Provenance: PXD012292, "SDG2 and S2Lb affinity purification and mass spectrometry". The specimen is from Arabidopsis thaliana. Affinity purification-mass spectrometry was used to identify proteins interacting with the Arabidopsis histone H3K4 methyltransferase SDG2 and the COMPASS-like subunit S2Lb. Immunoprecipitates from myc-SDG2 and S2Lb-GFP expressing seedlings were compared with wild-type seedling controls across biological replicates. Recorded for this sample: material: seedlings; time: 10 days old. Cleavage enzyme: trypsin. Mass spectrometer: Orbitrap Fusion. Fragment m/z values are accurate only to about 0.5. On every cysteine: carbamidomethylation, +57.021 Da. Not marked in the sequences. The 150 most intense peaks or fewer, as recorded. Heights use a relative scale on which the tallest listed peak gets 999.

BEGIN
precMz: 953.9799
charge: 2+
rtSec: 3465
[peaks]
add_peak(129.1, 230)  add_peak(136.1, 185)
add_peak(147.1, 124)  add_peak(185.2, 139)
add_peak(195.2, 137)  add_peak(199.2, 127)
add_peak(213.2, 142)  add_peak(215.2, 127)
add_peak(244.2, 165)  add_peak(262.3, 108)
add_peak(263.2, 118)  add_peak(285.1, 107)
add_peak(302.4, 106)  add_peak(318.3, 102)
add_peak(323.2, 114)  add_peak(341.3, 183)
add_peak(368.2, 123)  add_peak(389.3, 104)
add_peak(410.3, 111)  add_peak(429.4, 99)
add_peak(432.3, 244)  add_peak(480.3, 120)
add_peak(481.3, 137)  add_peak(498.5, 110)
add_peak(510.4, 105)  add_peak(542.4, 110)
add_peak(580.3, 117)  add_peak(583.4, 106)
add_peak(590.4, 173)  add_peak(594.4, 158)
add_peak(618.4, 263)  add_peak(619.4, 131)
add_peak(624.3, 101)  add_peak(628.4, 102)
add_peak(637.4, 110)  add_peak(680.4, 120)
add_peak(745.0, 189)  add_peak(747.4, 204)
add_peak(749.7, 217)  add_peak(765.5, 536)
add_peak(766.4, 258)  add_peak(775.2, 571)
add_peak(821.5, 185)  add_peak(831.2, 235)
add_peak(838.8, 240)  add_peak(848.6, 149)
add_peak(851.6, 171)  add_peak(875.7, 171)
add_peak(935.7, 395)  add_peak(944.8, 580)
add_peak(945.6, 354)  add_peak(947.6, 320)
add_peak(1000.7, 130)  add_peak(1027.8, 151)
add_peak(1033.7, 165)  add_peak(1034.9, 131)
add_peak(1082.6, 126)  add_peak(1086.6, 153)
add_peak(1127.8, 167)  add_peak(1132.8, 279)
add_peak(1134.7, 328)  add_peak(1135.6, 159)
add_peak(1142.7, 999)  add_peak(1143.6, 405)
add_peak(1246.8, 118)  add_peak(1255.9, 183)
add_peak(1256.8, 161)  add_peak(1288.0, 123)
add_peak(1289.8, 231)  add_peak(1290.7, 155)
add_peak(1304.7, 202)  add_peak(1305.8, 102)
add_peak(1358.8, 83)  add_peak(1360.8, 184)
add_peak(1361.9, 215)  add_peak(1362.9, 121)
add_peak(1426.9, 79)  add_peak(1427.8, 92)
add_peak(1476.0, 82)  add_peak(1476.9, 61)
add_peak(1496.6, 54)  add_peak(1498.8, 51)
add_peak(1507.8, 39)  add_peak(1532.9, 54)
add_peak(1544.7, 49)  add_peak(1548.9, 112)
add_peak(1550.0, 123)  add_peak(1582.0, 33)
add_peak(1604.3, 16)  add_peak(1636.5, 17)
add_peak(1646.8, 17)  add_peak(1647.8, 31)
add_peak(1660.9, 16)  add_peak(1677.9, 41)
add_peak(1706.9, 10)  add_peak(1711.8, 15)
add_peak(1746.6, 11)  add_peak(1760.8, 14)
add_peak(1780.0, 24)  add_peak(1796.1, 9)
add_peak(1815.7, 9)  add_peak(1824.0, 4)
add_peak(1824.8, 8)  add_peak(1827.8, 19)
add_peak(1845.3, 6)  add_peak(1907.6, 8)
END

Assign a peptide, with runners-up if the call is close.
- FVYAHFPINASIDGNNK, probability 99%

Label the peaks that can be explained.
129.1 y1-H2O, 136.1 Y immonium, 147.1 y1, 244.2 y2-NH3, 410.3 b3, 432.3 y4, 481.3 b4, 590.4 a5, 618.4 b5, 619.4 b5 13C, 747.4 y7 or b6-H2O, 749.7 y14++, 765.5 b6, 766.4 b6 13C, 831.2 y15++, 944.8 precursor-H2O++, 947.6 a8, 1142.7 y11, 1143.6 y11 13C, 1289.8 y12, 1290.7 y12 13C, 1360.8 b12, 1426.9 y13, 1532.9 b14, 1646.8 b15, 1660.9 y15, 1760.8 b16

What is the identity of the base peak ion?
The ion y11 accounts for m/z 1142.7: the last 11 residues (PINASIDGNNK), charge 1+.

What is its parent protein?
Large ribosomal subunit protein uL6x (RPL9D, Q9SZX9), residues 97 to 113 (not unique: other genes encoding it, 2).

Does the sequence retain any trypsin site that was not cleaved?
Missed cleavages: none.